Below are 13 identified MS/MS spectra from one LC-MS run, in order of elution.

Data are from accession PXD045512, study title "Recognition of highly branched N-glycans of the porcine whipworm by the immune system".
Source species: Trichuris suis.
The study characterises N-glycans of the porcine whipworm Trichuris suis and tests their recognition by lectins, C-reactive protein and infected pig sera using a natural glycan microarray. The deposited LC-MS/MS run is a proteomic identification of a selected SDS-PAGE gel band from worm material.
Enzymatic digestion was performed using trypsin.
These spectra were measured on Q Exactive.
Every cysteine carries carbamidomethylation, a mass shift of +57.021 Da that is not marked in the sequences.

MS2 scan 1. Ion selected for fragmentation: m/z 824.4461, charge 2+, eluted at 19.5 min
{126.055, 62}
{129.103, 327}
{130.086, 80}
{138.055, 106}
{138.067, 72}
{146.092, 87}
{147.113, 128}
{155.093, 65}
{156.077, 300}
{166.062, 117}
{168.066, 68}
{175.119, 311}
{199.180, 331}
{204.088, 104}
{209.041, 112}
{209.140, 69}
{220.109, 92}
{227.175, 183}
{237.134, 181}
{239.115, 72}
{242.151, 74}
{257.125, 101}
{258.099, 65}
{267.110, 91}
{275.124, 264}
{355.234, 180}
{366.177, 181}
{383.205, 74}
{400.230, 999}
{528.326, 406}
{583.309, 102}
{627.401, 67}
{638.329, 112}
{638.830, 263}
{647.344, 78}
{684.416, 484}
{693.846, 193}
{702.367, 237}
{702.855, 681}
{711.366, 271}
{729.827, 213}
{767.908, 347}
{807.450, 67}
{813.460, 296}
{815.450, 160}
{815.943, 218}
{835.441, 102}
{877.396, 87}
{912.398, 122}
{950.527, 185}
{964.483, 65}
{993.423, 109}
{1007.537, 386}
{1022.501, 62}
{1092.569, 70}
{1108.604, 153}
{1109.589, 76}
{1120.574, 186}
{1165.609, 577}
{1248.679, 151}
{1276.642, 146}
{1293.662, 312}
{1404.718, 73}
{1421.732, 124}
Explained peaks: y1 +R 175.119; y3 +PQ 400.230; y4 +K 528.326; y5 +V 627.401; y6 +G 684.416; y7 +E 813.460; y8 +H 950.527; y9 +G 1007.537; y11 +GT 1165.609; y11 2+ 583.309; y12 +Q 1293.662; y12 2+ 647.344; y13 +Q 1421.732; y13 2+ 711.366; y14 2+ +L 767.908; b2 +IL 227.175; b3 +Q 355.234; b8 835.441; b9 +E 964.483; b11 +GV 1120.574; b12 +K 1248.679; y3-NH3 383.205; y12-NH3 1276.642; y12-H2O 2+ 638.329; y12-NH3 2+ 638.830; y13-H2O 2+ 702.367; y13-NH3 2+ 702.855; a2 199.180; a8 807.450; p-H2O 2+ 815.450; p-NH3 2+ 815.943; int. HE-CO 239.115; int. LQ 242.151; int. QQ 257.125; int. HE 267.110
Match: ILQQGTGHEGVKPQR (99%)
Chemical formula: C70H118N24O22
Calculated mass: 1646.8853 Da
Bonds covered: 12 of 14
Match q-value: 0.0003

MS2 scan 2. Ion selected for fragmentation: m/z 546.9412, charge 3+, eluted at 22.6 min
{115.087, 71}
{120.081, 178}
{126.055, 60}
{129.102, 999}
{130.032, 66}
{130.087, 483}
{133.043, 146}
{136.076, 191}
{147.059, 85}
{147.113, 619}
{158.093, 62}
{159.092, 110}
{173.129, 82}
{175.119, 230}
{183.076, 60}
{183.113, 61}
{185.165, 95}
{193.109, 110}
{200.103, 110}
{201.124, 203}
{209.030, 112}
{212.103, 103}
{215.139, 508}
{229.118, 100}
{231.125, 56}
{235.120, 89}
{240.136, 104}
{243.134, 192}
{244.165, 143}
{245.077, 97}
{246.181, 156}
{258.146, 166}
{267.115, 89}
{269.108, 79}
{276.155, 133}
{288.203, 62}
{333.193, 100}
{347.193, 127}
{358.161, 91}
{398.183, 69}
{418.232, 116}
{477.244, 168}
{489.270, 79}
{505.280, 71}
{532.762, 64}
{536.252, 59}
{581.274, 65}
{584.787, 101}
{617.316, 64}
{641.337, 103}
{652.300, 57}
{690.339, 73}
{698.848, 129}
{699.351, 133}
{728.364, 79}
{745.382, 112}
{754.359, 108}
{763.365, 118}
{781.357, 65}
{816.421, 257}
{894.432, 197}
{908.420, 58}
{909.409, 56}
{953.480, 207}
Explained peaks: y1 +K 147.113; y2 +E 276.155; y3 +A 347.193; y4 +A 418.232; y5 +A 489.270; y7 +QQ 745.382; y8 +A 816.421; y9 +H 953.480; y9 2+ 477.244; y11 2+ +SQ 584.787; y12 2+ +L 641.337; y13 2+ +D 698.848; y14 2+ +E 763.365; b2 +IE 243.134; b3 +D 358.161; b8 894.432; y1-H2O 129.102; y1-NH3 130.087; y2-H2O 258.146; y7-NH3 728.364; y10-NH3 2+ 532.762; y13-NH3 2+ 690.339; y14-H2O 2+ 754.359; a2 215.139; int. LS-CO 173.129; int. LS-H2O 183.113; int. AQ 200.103; int. LS 201.124; int. DL 229.118; int. ED 245.077; y13 2+ M+1 699.351
Match: IEDLSQHAQQAAAEK (99%)
Chemical formula: C68H111N21O26
Calculated mass: 1637.8009 Da
Bonds covered: 12 of 14
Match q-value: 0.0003
From protein: NAC-A/B domain-containing protein (M513_13072, A0A085NQL4)
Location: 144-158

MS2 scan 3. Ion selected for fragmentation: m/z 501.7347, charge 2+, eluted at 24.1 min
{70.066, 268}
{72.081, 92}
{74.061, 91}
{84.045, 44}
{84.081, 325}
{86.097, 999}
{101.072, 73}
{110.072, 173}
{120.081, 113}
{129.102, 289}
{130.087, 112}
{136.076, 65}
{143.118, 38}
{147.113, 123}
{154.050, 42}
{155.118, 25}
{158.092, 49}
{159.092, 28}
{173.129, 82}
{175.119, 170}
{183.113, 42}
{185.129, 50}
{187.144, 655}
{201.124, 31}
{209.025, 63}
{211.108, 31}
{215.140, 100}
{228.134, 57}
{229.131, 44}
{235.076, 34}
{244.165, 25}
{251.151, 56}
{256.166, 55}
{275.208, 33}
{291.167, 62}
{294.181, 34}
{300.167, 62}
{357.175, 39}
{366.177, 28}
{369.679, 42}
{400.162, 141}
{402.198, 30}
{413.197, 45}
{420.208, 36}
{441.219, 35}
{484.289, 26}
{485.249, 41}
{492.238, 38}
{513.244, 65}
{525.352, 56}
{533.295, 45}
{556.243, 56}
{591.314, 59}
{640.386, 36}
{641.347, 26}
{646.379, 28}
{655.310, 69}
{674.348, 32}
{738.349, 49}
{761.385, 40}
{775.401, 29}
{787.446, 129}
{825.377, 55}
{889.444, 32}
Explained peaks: y1 +K 147.113; y2 +F 294.181; y3 +M(ox) 441.219; y4 +D 556.243; y5 +V 655.310; b2 +LS 201.124; y1-H2O 129.102; y1-NH3 130.087; y5-CH4SO 591.314; y6-CH4SO 738.349; y7-CH4SO 825.377; b2-H2O 183.113; a2 173.129; immonium V 72.081; immonium K-NH3 84.081; immonium L/I 86.097; immonium F 120.081
Match: LSM(ox)VDM(ox)FK (99%)
Chemical formula: C43H71N9O14S2
Calculated mass: 1001.4562 Da
Bonds covered: 6 of 7
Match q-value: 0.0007
From protein: Glucose-6-phosphate isomerase (M513_06373, A0A085M671)
Location: 175-182
Probable co-eluting peptide: INELIESGK/2 at m/z 501.78, with b2 228.134; y3 291.167; b3 357.175; y4 420.208; y5 533.295; y6 646.379

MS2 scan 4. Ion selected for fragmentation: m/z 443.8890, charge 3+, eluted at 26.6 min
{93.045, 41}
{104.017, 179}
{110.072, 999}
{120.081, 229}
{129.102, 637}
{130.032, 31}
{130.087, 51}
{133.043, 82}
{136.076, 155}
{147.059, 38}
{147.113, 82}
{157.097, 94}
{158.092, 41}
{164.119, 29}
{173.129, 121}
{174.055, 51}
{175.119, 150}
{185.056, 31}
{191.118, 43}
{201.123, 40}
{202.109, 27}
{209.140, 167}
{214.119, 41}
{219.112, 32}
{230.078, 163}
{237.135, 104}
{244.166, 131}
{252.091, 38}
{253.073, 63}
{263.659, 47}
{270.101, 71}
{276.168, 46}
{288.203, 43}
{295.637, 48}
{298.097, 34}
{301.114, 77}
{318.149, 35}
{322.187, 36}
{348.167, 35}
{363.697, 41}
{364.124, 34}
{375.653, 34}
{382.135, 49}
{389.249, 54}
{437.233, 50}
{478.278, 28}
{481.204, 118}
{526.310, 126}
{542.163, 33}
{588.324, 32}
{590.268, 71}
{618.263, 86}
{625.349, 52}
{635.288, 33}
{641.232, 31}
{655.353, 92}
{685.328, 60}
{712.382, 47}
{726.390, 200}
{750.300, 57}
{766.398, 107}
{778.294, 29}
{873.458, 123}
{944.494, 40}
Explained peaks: y1 +R 175.119; y2 +T 276.168; y3 +L 389.249; y4 +H 526.310; y4 2+ 263.659; y5 +E 655.353; y6 +A 726.390; y6 2+ 363.697; y7 +F 873.458; y7 2+ 437.233; y8 +A 944.494; b2 +GV 157.097; y1-NH3 158.092; a2 129.102; int. AF-CO 191.118; int. AF 219.112; int. DN 230.078; int. DNA 301.114; immonium H 110.072; immonium F 120.081
Match: GVDNAFAEHLTR (99%)
Chemical formula: C57H88N18O19
Calculated mass: 1328.6473 Da
Bonds covered: 9 of 11
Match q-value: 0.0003
From protein: RH2 domain-containing protein (M514_05474, A0A085NJM3)
Location: 240-251

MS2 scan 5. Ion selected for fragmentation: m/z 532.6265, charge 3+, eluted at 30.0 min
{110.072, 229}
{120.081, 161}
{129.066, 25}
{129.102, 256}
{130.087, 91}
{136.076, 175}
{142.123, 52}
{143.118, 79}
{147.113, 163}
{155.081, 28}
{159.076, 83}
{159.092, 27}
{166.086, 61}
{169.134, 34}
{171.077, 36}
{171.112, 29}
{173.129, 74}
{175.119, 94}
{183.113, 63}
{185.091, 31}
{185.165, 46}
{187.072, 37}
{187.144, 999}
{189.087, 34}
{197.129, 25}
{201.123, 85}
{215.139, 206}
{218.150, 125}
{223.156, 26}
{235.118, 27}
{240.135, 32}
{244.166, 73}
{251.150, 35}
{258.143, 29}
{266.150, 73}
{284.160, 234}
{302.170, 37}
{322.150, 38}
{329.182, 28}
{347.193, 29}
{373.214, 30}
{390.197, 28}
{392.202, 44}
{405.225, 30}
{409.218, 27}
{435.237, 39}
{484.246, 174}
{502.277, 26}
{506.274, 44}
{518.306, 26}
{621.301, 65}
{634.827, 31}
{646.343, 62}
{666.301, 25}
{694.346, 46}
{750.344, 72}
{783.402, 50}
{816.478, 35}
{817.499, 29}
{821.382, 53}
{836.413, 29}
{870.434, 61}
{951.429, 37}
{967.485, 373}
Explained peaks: y1 +K 147.113; y2 +A 218.150; y3 +E 347.193; y6 +IAD 646.343; y7 +H 783.402; y7 2+ 392.202; y8 +S 870.434; y9 +P 967.485; y9 2+ 484.246; y12 2+ +STL 634.827; b2 +TI 215.139; y1-H2O 129.102; y1-NH3 130.087; y2-NH3 201.123; y3-H2O 329.182; b2-H2O 197.129; a2 187.144; int. AD-CO 159.076; int. ST-H2O 171.077; int. PS 185.091; int. AD 187.072; int. ST 189.087; int. HI-CO 223.156; int. HI 251.150; int. IST-H2O 284.160; int. IST 302.170; int. PSH 322.150; int. SHIA 409.218; int. LPSH 435.237; int. PSHIA 506.274; int. PSHIAD 621.301; immonium H 110.072
Match: TIISTLPSHIADEAK (99%)
Chemical formula: C70H118N18O24
Calculated mass: 1594.8566 Da
Bonds covered: 9 of 14
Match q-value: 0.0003

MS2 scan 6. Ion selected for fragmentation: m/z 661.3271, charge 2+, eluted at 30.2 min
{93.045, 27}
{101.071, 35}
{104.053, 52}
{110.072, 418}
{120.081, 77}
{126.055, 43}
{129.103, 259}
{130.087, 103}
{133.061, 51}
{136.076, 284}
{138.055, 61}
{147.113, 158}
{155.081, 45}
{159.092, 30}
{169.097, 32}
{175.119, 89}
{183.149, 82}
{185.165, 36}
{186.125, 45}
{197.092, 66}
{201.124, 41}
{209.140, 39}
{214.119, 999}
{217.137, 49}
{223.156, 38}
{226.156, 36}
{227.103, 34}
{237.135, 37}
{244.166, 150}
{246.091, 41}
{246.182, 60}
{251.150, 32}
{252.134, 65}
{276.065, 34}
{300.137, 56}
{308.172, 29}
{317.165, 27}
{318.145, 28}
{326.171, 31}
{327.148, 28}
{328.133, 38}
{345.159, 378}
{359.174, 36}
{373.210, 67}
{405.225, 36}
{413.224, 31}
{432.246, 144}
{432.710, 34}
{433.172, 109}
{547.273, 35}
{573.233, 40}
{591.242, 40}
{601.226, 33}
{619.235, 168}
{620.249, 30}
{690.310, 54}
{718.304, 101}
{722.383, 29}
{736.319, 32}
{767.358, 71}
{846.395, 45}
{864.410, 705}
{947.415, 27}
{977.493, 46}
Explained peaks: y1 +K 147.113; y2 +V 246.182; y4 +GE 432.246; y5 +D 547.273; y7 +GY 767.358; y8 +P 864.410; y8 2+ 432.710; y9 +I 977.493; b2 +VN 214.119; b3 +M 345.159; y1-H2O 129.103; y1-NH3 130.087; y8-H2O 846.395; b2-NH3 197.092; b3-H2O 327.148; b3-NH3 328.133; a2 186.125; a3 317.165; int. PG 155.081; int. NM 246.091; int. PGY 318.145; int. NMI 359.174; int. PGYD 433.172; int. PGYDGE 619.235; immonium M 104.053; immonium Y 136.076
Match: VNMIPGYDGEVK (99%)
Chemical formula: C58H92N14O19S
Calculated mass: 1320.6384 Da
Bonds covered: 8 of 11
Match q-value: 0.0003

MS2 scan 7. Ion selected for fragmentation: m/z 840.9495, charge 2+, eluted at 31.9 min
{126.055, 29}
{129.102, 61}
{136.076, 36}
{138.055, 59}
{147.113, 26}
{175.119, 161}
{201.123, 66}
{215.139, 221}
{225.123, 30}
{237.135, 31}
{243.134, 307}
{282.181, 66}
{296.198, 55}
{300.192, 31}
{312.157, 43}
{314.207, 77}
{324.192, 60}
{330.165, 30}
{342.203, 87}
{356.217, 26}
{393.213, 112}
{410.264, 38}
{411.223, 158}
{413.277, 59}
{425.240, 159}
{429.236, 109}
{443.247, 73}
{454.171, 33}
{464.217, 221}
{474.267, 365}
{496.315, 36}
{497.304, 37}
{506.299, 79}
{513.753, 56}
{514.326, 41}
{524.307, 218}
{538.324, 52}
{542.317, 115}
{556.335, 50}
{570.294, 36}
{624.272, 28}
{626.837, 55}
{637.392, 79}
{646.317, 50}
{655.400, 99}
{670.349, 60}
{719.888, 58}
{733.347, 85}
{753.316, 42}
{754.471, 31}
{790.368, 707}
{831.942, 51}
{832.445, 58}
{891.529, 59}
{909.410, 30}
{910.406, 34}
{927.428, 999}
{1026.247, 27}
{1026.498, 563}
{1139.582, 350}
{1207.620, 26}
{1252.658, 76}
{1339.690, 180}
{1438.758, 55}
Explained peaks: y1 +R 175.119; y4 +AVE 474.267; y6 +GD 646.317; y7 +S 733.347; y8 +G 790.368; y9 +H 927.428; y9 2+ 464.217; y10 +V 1026.498; y10 2+ 513.753; y11 +L 1139.582; y11 2+ 570.294; y12 +L 1252.658; y12 2+ 626.837; y13 +S 1339.690; y13 2+ 670.349; y14 +V 1438.758; y14 2+ 719.888; b2 +EL 243.134; b3 +V 342.203; b4 +S 429.236; b5 +L 542.317; b6 +L 655.400; b7 +V 754.471; b8 +H 891.529; b12 1207.620; y9-H2O 909.410; y9-NH3 910.406; b2-H2O 225.123; b3-H2O 324.192; b4-H2O 411.223; b5-H2O 524.307; b6-H2O 637.392; a2 215.139; a3 314.207; a5 514.326; p-H2O 2+ 831.942; p-NH3 2+ 832.445; int. SL 201.123; int. VH 237.135; int. LVS-H2O 282.181; int. LVS 300.192; int. LVSL 413.277
Match: ELVSLLVHGSGDAVER (99%)
Chemical formula: C72H121N21O25
Calculated mass: 1679.8842 Da
Bonds covered: 11 of 15
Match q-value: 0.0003
From protein: fumarate reductase (NADH) (M513_05825, A0A085NAE4)
Location: 111-126

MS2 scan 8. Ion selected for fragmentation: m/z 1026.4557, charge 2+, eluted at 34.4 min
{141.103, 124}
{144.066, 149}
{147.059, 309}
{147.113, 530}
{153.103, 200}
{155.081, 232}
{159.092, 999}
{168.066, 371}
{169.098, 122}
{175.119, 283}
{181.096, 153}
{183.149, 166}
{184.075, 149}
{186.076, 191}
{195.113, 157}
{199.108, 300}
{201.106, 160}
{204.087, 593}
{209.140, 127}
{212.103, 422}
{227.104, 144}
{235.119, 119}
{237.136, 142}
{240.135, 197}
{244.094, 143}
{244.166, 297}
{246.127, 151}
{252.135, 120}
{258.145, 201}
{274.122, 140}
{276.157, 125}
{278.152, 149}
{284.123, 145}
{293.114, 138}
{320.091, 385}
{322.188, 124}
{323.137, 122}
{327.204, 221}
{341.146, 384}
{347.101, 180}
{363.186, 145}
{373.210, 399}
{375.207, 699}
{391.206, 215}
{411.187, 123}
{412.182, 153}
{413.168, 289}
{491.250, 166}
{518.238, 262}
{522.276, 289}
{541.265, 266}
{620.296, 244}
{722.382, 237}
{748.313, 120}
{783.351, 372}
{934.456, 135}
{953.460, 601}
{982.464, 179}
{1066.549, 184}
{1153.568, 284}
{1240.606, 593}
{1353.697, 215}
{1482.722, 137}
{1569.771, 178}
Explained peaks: y1 +K 147.113; y2 +E 276.157; y3 +S 363.186; y4 +Q 491.250; y5 +E 620.296; y6 +Y 783.351; y8 +GL 953.460; y9 +L 1066.549; y10 +S 1153.568; y11 +S 1240.606; y12 +L 1353.697; y13 +E 1482.722; y14 +S 1569.771; b3 +GDM(ox) 320.091; y2-H2O 258.145; b7-CH4SO 748.313
Match: GDM(ox)YSELSSLGLYEQSEK (99%)
Chemical formula: C87H134N20O35S
Calculated mass: 2050.9041 Da
Bonds covered: 14 of 17
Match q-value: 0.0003
From protein: Protein disulfide-isomerase (M513_04105, A0A085NG06)
Location: 290-307

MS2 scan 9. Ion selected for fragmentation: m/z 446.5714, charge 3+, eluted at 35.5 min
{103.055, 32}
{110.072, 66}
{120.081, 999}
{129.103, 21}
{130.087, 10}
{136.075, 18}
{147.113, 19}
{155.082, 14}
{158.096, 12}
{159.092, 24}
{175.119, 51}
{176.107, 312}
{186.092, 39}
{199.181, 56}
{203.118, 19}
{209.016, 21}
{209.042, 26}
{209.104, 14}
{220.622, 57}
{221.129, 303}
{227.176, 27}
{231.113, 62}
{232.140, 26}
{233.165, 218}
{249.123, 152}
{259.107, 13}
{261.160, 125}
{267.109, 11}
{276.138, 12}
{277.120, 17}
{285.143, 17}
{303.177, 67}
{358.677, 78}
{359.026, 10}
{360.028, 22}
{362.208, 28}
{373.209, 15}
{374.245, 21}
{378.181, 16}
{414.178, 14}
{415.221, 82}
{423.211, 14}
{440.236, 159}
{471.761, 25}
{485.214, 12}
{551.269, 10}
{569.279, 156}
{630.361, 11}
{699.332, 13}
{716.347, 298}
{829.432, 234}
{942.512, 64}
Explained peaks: y1 +R 175.119; y2 +G 232.140; y3 +A 303.177; y4 +H 440.236; y4 2+ 220.622; y5 +E 569.279; y5 2+ 285.143; y6 +F 716.347; y6 2+ 358.677; y7 +L 829.432; y7 2+ 415.221; y8 +L 942.512; y8 2+ 471.761; b2 +FT 249.123; y4-NH3 423.211; y5-H2O 551.269; y5-H2O 2+ 276.138; b2-H2O 231.113; b3-H2O 378.181; a2 221.129; int. LL-CO 199.181; int. HA 209.104; int. LL 227.176; int. FL-CO 233.165; int. FE-H2O 259.107; int. FL 261.160; int. EH 267.109; int. FE 277.120; int. TFL 362.208; int. FLL 374.245; int. FEH 414.178; int. FEHA 485.214; immonium H 110.072; immonium F 120.081
Match: FTFLLFEHAGR (99%)
Chemical formula: C65H92N16O15
Calculated mass: 1336.6928 Da
Bonds covered: 9 of 10
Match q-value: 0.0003

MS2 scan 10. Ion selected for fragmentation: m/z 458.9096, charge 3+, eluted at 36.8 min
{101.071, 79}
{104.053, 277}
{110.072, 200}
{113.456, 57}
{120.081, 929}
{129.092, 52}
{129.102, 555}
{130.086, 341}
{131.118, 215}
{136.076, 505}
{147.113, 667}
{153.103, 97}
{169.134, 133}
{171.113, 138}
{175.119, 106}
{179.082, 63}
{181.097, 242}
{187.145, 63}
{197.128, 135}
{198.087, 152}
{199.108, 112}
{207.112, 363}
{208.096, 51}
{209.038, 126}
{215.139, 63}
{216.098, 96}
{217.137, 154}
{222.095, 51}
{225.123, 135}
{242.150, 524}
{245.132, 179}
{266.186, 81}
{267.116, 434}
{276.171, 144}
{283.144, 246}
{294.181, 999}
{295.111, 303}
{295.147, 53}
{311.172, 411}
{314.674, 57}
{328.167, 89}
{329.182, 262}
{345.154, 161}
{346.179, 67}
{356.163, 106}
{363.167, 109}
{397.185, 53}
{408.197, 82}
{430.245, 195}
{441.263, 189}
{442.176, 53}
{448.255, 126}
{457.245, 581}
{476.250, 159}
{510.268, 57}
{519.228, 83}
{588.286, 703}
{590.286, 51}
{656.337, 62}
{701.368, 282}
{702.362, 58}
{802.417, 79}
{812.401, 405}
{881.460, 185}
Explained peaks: y1 +K 147.113; y2 +F 294.181; y3 +Y 457.245; y4 +M 588.286; y5 +I 701.368; y6 +T 802.417; b2 +IQ 242.150; b3 +S 329.182; b4 +F 476.250; y1-H2O 129.102; y1-NH3 130.086; y2-H2O 276.171; y7-H2O 881.460; b2-NH3 225.123; b3-H2O 311.172; b6-H2O 656.337; a4 448.255; int. PT-CO 171.113; int. PT-H2O 181.097; int. TI-CO 187.145; int. TI-H2O 197.128; int. QS-H2O 198.087; int. PT 199.108; int. TI 215.139; int. QS 216.098; int. IM-CO 217.137; int. IM 245.132; int. MY-CO 267.116; int. MY 295.111; int. FPT-H2O 328.167; int. QSF-H2O 345.154; int. FPT 346.179; int. QSF 363.167; int. IMY 408.197; int. MYF 442.176; immonium Q 101.071; immonium M 104.053; immonium F 120.081; immonium Y 136.076
Match: IQSFPTIMYFK (99%)
Chemical formula: C67H99N13O16S
Calculated mass: 1373.7053 Da
Bonds covered: 9 of 10
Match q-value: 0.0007
From protein: Protein disulfide-isomerase (M513_06612, A0A085N2H7)
Location: 433-443

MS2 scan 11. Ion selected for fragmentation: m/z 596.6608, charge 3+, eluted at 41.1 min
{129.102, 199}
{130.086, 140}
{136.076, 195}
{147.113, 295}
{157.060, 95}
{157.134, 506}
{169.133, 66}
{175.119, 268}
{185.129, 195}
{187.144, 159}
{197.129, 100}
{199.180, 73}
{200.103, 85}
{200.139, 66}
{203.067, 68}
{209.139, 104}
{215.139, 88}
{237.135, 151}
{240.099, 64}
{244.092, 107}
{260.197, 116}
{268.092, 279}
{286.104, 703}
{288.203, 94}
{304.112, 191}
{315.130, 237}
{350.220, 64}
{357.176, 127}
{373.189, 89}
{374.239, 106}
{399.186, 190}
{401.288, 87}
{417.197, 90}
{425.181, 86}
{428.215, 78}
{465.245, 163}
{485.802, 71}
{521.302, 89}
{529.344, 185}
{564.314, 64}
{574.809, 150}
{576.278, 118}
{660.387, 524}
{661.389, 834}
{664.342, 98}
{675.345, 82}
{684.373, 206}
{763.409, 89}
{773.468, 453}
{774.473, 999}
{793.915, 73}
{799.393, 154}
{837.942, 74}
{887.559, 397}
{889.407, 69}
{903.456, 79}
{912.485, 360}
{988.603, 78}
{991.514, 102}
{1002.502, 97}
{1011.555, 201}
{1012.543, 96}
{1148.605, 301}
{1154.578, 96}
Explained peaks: y1 +K 147.113; y2 +I 260.197; y3 +N 374.239; y4 +F 521.302; y5 +Y 684.373; y6 +D 799.393; y7 +L 912.485; y8 +V 1011.555; y9 +H 1148.605; y9 2+ 574.809; y14 2+ 837.942; b2 +IA 185.129; b4 +QD 428.215; y1-H2O 129.102; y1-NH3 130.086; y13-NH3 2+ 793.915; a2 157.134; int. AQD 315.130; int. LVH 350.220; int. QDL 357.176; int. YFN 425.181; int. DLVH 465.245; immonium Y 136.076
Match: IAQDLVHVLDYFNIK (99%)
Chemical formula: C84H130N20O23
Calculated mass: 1786.9618 Da
Bonds covered: 12 of 14
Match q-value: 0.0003
From protein: Innexin (inx, A0A085MJL4)
Location: 97-111

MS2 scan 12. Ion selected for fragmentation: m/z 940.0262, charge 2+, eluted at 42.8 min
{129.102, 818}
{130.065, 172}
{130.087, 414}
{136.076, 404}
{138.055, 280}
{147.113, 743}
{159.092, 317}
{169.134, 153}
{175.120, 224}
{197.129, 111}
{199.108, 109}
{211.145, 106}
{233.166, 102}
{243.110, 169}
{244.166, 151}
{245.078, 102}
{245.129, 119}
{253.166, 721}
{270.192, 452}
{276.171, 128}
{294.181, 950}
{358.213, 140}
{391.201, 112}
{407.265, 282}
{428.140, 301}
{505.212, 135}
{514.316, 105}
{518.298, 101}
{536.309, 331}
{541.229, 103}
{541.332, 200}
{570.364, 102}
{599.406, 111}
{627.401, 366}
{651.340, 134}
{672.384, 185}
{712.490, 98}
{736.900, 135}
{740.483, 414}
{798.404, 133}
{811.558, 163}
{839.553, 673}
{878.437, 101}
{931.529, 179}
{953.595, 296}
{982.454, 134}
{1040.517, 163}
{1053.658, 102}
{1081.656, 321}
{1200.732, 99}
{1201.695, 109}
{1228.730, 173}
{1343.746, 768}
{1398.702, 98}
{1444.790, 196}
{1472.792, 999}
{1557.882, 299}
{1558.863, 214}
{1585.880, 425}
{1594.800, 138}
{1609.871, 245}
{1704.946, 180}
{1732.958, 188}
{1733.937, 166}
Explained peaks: y1 +K 147.113; y2 +F 294.181; y3 +L 407.265; y4 +E 536.309; y5 +D 651.340; y6 +F 798.404; y8 +NQ 1040.517; y13 1609.871; b2 +LR 270.192; b4 +PF 514.316; b5 +I 627.401; b6 +L 740.483; b7 +V 839.553; b8 +N 953.595; b9 +Q 1081.656; b9 2+ 541.332; b10 +F 1228.730; b11 +D 1343.746; b11 2+ 672.384; b12 +E 1472.792; b12 2+ 736.900; b13 +L 1585.880; b14 +F 1732.958; y1-H2O 129.102; y1-NH3 130.087; y2-H2O 276.171; y4-H2O 518.298; b2-NH3 253.166; a5 599.406; a6 712.490; a7 811.558; a9 1053.658; a10 1200.732; a13 1557.882; a14 1704.946; p-NH3 2+ 931.529; int. NQ 243.110; int. DE 245.078; int. PF 245.129; int. PFI 358.213; int. PFILV 570.364
Match: LRPFILVNQFDELFK (99%)
Chemical formula: C91H139N21O22
Calculated mass: 1878.0404 Da
Bonds covered: 12 of 14
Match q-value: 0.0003

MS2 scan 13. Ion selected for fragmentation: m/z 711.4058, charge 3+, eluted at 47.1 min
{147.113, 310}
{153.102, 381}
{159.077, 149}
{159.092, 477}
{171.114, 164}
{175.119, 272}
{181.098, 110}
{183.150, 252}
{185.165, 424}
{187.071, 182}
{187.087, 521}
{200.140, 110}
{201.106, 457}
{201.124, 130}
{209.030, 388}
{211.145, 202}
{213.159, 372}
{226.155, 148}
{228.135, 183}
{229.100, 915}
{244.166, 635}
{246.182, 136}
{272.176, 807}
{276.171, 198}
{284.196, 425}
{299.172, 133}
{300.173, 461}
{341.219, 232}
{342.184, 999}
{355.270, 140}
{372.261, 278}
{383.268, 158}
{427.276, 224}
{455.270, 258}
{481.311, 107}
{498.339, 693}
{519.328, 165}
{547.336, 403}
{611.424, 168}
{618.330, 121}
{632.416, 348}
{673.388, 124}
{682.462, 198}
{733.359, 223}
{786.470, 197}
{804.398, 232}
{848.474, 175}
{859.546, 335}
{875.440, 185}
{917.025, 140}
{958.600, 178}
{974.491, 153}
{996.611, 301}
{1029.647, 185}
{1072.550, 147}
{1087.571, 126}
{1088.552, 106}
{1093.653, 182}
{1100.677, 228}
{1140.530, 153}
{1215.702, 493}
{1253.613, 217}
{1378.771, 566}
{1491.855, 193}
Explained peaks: y1 +K 147.113; y2 +P 244.166; y3 +K 372.261; y4 +F 519.328; y5 +L 632.416; y7 +NI 859.546; y8 +V 958.600; y9 +A 1029.647; y10 +A 1100.677; y11 +D 1215.702; y12 +Y 1378.771; y13 +L 1491.855; y16 2+ +PML 917.025; b2 +LW 300.173; y2-H2O 226.155; a2 272.176; int. NIL 341.219; int. PML 342.184; int. PMLL 455.270; int. PMLLY 618.330; int. PMLLYD 733.359; immonium W 159.092
Match: LWPMLLYDAAVNILFKPK (99%)
Chemical formula: C105H162N22O23S
Calculated mass: 2131.1904 Da
Bonds covered: 13 of 17
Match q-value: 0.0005